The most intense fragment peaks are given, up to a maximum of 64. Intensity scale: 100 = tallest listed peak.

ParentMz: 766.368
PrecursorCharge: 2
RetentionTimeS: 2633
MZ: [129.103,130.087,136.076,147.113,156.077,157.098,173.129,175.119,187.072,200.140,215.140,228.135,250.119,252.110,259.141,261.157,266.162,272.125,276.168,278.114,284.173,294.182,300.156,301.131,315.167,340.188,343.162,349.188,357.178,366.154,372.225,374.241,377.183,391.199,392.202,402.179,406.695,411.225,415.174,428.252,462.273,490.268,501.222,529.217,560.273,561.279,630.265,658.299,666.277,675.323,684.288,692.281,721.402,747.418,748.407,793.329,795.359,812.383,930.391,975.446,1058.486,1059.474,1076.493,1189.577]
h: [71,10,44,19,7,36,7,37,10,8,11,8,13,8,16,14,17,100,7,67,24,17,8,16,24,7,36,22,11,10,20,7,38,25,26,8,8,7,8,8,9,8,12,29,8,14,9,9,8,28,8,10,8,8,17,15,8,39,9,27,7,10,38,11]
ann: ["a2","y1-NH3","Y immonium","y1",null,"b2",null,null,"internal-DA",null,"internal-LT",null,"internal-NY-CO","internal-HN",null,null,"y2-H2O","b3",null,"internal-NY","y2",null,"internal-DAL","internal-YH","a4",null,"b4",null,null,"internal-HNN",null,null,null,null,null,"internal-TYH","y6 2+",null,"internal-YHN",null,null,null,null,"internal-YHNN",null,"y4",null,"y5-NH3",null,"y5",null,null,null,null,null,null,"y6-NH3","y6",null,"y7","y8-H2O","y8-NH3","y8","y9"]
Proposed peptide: GVDALTYHNNYHK (very high, 99%)
Modified residues: none
Calculated monoisotopic mass: 1530.7215 Da
Intensity explained: 65%
Bond coverage: 10 of 12
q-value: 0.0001
From protein: Transcriptional regulator, MarR family (HMPREF0397_0330, D5RAU5)
Protein positions: 100-112
Taxon: Fusobacterium nucleatum
Neutral mass: 1530.721 Da
Order taken from the database: G1-V2, N10-Y11

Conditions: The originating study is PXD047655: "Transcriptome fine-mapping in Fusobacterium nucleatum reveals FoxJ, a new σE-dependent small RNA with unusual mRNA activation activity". Organism(s): Fusobacterium nucleatum subsp. nucleatum ATCC 23726. Experimental condition: strain: ATCC 23726; material: cells; genome: NZ_CP028109.1. Digestion protease: trypsin. Spectra were acquired by HCD fragmentation; the instrument was Orbitrap Fusion.